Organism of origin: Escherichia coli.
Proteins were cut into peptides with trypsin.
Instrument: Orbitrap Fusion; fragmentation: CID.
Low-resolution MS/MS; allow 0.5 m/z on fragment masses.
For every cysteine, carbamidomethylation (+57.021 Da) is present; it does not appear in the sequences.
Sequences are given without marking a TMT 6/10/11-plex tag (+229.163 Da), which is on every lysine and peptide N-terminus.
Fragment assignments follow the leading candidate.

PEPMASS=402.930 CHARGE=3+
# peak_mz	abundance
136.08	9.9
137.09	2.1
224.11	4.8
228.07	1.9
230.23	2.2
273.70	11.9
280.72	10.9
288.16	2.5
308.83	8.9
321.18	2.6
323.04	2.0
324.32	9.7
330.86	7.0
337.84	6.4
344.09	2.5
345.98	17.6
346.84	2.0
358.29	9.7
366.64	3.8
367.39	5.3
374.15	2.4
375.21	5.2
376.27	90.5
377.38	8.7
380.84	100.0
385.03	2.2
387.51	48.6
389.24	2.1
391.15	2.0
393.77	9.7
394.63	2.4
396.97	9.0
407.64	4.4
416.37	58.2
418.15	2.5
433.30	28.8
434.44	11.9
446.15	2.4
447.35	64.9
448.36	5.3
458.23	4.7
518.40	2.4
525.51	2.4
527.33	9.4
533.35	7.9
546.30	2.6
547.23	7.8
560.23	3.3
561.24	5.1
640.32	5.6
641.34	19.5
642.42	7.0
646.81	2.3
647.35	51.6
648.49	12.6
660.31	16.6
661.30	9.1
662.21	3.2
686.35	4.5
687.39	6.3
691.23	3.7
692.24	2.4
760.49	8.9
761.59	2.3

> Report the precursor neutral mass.
M = (m/z − 1.00728) × 3 = 1205.768 Da.

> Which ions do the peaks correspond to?
376.27: y1 | 447.35: y2 | 280.72: y3++ | 337.84: y4++ | 387.51: y5++ | 533.35: b3 | 647.35: b4 | 324.32: b4++ | 760.49: b5 | 380.84: b5++ | 358.29: y1-H2O | 396.97: p-H2O+++ | 377.38: y1 13C | 448.36: y2 13C | 648.49: b4 13C | 761.59: b5 13C

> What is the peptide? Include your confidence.
FGVNLAK
Posterior probability: 0.99